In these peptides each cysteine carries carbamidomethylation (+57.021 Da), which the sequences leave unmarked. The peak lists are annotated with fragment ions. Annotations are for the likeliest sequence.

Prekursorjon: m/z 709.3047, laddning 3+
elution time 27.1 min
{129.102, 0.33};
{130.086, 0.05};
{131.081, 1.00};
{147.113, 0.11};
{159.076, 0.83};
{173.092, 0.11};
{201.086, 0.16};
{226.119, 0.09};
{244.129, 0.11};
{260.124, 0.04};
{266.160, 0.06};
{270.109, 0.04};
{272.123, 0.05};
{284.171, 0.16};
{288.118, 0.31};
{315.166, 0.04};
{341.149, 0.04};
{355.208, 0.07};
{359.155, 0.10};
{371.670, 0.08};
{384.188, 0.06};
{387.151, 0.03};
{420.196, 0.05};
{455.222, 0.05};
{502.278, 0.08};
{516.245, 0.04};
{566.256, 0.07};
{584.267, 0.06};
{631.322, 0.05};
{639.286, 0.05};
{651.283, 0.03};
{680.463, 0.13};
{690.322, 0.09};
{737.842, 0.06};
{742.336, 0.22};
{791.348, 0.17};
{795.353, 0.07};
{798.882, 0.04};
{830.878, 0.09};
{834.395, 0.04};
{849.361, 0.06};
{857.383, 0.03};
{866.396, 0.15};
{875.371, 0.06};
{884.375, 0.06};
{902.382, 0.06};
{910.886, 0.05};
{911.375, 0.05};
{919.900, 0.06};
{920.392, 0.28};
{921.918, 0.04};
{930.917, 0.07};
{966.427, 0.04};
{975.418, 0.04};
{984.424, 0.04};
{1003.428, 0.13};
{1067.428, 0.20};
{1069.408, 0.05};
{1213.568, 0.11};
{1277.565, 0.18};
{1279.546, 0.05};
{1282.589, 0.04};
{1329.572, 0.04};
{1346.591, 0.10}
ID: unidentified
Observed mass: 2124.892 Da

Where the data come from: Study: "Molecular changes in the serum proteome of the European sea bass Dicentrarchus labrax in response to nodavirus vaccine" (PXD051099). Sample: Dicentrarchus labrax. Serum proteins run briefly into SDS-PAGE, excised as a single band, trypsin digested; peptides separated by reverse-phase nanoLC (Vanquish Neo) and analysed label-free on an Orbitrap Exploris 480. Recorded for this sample: material: blood serum. The enzyme used for digestion was trypsin. Analysis was carried out on Orbitrap Exploris 480.